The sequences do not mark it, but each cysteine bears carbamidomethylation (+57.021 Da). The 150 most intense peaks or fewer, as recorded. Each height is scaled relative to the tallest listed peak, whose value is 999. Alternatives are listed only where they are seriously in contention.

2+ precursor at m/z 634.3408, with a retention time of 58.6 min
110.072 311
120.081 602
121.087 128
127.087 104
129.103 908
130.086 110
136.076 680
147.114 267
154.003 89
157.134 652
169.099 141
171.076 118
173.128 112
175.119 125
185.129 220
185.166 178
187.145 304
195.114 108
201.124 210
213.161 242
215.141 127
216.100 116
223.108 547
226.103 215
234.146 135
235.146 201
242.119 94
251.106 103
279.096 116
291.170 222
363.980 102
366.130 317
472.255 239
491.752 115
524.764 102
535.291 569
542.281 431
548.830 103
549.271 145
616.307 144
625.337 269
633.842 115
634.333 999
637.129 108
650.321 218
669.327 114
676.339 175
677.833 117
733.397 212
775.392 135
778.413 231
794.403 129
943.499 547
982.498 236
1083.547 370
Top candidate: AITGFKDPFSGK [99%]
Modifications: none; Bond coverage: 7 of 11; From protein: Desmoplakin isoform X1 (DSP, A0ABM5GAM5); Residues: 2118-2129; Protein's organism: Pogona vitticeps; Stretches of unproven order: A1-I2, G4-F5, P8-F9, S10-G11
Labelled peaks:
F immonium 120.081
y1-H2O 129.103
y1-NH3 130.086
y1 147.114
a2 157.134
b2 185.129
y3 291.170
b5-H2O 472.255
y9^2 491.752
y5 535.291
y10^2 542.281
p-H2O^2 625.337
y6 650.321
b7 733.397
y7 778.413
y9 982.498
y10 1083.547

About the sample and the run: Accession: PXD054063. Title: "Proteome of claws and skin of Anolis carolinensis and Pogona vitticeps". The study covers Anolis carolinensis and Pogona vitticeps. Recorded for this sample: material: back skin. Cleavage enzyme: trypsin. Which instrument and fragmentation? Orbitrap Exploris 480 and HCD.